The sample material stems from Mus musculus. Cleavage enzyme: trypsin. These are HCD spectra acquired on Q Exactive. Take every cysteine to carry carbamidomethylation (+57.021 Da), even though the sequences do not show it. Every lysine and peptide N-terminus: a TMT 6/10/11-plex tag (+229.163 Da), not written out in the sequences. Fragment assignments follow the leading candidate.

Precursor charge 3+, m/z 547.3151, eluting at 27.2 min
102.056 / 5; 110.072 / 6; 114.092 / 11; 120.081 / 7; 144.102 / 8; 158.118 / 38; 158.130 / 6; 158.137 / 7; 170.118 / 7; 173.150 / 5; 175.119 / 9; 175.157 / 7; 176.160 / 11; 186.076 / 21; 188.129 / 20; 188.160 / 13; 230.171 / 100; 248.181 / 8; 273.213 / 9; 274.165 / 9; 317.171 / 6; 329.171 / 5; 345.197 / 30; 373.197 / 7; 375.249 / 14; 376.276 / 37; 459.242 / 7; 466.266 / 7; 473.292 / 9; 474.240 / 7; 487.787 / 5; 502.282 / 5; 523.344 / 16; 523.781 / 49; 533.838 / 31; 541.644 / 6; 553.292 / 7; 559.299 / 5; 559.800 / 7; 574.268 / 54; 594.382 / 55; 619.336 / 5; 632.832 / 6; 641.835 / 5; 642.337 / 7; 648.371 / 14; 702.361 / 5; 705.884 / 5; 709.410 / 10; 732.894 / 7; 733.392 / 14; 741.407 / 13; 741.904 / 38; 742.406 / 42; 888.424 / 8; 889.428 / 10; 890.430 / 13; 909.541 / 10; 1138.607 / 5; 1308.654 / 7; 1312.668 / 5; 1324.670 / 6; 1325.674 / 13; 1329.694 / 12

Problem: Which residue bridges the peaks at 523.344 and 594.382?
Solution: The residue matching the gap of 71.038 is alanine (A), residue mass 71.037.

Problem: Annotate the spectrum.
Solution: 120.081: imm F, 230.171: tag ion, 345.197: b1, 376.276: y1, 459.242: b2, 466.266: b4^2+, 523.344: y2, 523.781: b5^2+, 533.838: y5^2+, 541.644: p-17^3+, 559.299: b6^2+, 574.268: b3, 594.382: y3, 632.832: b7^2+, 648.371: y7^2+, 702.361: internal-NDKD, 709.410: y4

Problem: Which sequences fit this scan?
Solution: DNDKDAFK
Certainty: 99%
Alternatives: none close

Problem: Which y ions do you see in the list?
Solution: y1, y2, y3, y4, y5 and y7.

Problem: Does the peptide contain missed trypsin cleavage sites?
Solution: 1 altogether: after K4.

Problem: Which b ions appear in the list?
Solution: b1, b2, b3, b4, b5, b6 and b7.

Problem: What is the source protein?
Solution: Protein ELYS (Ahctf1, Q8CJF7), residues 1368 to 1375.